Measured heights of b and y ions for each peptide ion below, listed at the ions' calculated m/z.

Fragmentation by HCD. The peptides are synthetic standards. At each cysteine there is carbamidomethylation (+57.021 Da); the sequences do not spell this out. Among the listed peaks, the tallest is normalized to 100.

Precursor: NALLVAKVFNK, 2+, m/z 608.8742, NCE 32
147.113 8 y1
186.087 59 b2
261.156 12 y2
299.171 100 b3
318.197 1 y5++
353.716 1 y6++
403.250 7 y7++
408.224 17 y3
412.255 20 b4
459.792 11 y8++
507.293 14 y4
516.334 20 y9++
551.853 6 y10++
582.361 2 b6
635.388 11 y5
706.425 34 y6
710.456 1 b7
805.493 44 y7
809.524 3 b8
918.577 39 y8
956.593 2 b9
1031.661 13 y9
1070.636 1 b10
1102.698 1 y10

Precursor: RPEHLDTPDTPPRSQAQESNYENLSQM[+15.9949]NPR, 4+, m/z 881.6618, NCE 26
175.119 3 y1
254.161 5 b2
260.635 1 b4++
272.172 29 y2
317.177 1 b5++
331.158 3 y5++
374.690 10 b6++
383.204 2 b3
386.215 14 y3
425.214 11 b7++
431.216 7 y7++
488.237 7 y8++
520.263 4 b4
531.254 12 b9++
533.250 20 y4
552.759 3 y9++
581.778 12 b10++
600.299 2 b16+++
630.304 2 b11++
633.347 2 b5
634.290 6 y10++
642.985 8 b17+++
661.309 29 y5
686.000 16 b18+++
691.312 1 y11++
715.010 8 b19+++
748.341 100 y6
753.025 16 b20+++
756.881 3 b13++
788.033 1 y20+++
807.379 36 b21+++
849.421 16 b7
850.393 16 b22+++
861.425 24 y7
864.427 11 b15++
888.408 15 b23+++
899.945 15 b16++
926.091 23 y24+++
926.102 23 b24+++
963.974 22 b17++
975.468 39 y8
1028.496 26 b18++
1046.811 2 b27+++
1061.501 14 b9
1072.012 13 b19++
1104.510 20 y9
1129.033 46 b20++
1162.549 7 b10
1210.565 11 b21++
1267.574 7 y10
1275.086 16 b22++
1332.108 11 b23++
1338.109 2 y23++
1381.616 2 y11
1388.650 5 b24++

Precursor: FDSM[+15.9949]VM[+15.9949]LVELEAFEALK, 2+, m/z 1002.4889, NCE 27
147.113 7 y1
260.197 14 y2
263.103 3 b2
331.234 16 y3
460.277 19 y4
497.170 20 b4
596.238 34 b5
607.345 14 y5
678.382 28 y6
743.274 18 b6
807.425 30 y7
827.925 8 y14++
856.358 25 b7
871.441 18 y15++
920.509 32 y8
955.426 34 b8
1049.551 100 y9
1148.620 63 y10
1261.704 41 y11
1408.739 36 y12
1507.808 20 y13

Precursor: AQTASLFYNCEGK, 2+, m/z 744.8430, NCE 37
147.113 6 y1
200.103 100 b2
204.134 28 y2
301.151 29 b3
333.177 18 y3
372.188 2 b4
459.220 2 b5
493.208 60 y4
559.253 1 y9++
572.304 1 b6
607.250 61 y5
770.314 58 y6
917.382 47 y7
1030.466 13 y8
1117.498 21 y9
1188.535 9 y10
1289.583 10 y11

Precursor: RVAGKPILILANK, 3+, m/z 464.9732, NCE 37
147.113 17 y1
256.177 3 b2
256.669 2 b5++
261.156 29 y2
305.195 39 b6++
327.214 8 b3
332.193 27 y3
361.737 13 b7++
384.235 26 b4
418.279 13 b8++
441.295 1 y8++
445.277 28 y4
474.821 9 b9++
512.330 100 b5
531.363 1 b10++
558.361 20 y5
609.383 1 b6
671.445 23 y6
722.467 6 b7
784.529 6 y7
835.551 5 b8
881.582 2 y8
948.635 1 b9

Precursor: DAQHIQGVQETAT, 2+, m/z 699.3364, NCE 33
120.066 19 y1
187.071 8 b2
191.103 26 y2
292.150 6 y3
315.130 6 b3
347.169 2 b6++
375.680 10 b7++
421.193 2 y4
425.214 24 b8++
452.189 67 b4
489.244 19 b9++
549.251 4 y5
553.765 16 b10++
565.273 64 b5
604.289 6 b11++
639.807 2 b12++
648.320 1 y6
693.331 53 b6
750.353 57 b7
833.400 3 y8
849.421 100 b8
977.480 32 b9
1106.522 16 b10
1207.570 2 b11

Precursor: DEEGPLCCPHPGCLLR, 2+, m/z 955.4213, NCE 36
175.119 20 y1
245.077 14 b2
288.203 4 y2
401.287 2 y3
431.141 2 b4
561.318 2 y4
618.339 8 y5
635.286 8 y10++
641.278 3 b6
691.828 3 y11++
715.392 100 y6
740.354 8 y12++
768.865 11 y13++
852.451 11 y7
949.504 76 y8
1109.534 30 y9
1195.451 2 b10
1269.565 22 y10
1382.649 3 y11

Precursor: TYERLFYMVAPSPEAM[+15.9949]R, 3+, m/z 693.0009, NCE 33
175.119 22 y1
310.147 47 y5++
353.663 6 y6++
393.191 4 y3
402.189 20 y7++
437.708 6 y8++
487.242 6 y9++
487.243 6 b7++
522.234 5 y4
550.262 4 b4
552.762 6 y10++
552.763 6 b8++
619.287 53 y5
663.346 6 b5
706.319 23 y6
803.372 100 y7
810.414 51 b6
874.409 20 y8
973.477 69 y9
973.478 69 b7
1104.518 86 y10
1104.518 86 b8
1203.587 26 b9
1274.624 25 b10

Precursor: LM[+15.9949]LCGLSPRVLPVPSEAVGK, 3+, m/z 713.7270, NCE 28
147.113 4 y1
204.134 16 y2
261.127 67 b2
303.203 6 y3
344.187 4 y7++
374.211 15 b3
442.248 3 y9++
498.790 1 y10++
503.282 1 y5
522.770 1 b9++
534.241 4 b4
572.304 8 b10++
590.314 1 y6
591.263 2 b5
626.375 1 y12++
628.846 7 b11++
674.901 10 y13++
677.373 3 b12++
687.367 21 y7
704.347 4 b6
718.417 22 y14++
726.907 4 b13++
774.959 5 y15++
786.436 1 y8
791.379 1 b7
803.470 33 y16++
883.471 63 b16++
883.485 63 y17++
883.488 63 y9
918.989 2 b17++
940.027 100 y18++
968.523 1 b18++
996.572 4 y10
1013.545 6 y19++
1143.601 1 b10
1256.685 2 b11
1452.807 2 b13

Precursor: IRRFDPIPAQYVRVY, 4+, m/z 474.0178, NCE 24
182.081 3 y1
268.663 2 y4++
281.150 1 y2
300.180 1 b7+++
332.531 9 b8+++
344.698 10 b5++
350.195 6 y5++
356.210 3 b9+++
393.224 3 b6++
398.896 2 b10+++
414.224 2 y6++
437.251 11 y3
449.767 100 b7++
453.251 1 b11+++
533.811 82 b9++
536.319 27 y4
538.307 3 b13+++
571.330 3 b14+++
593.993 1 y14+++
597.841 44 b10++
603.338 1 y10++
679.372 5 b11++
688.389 3 b5
699.382 47 y5
812.436 1 y13++
827.441 5 y6
898.478 1 y7
995.531 1 y8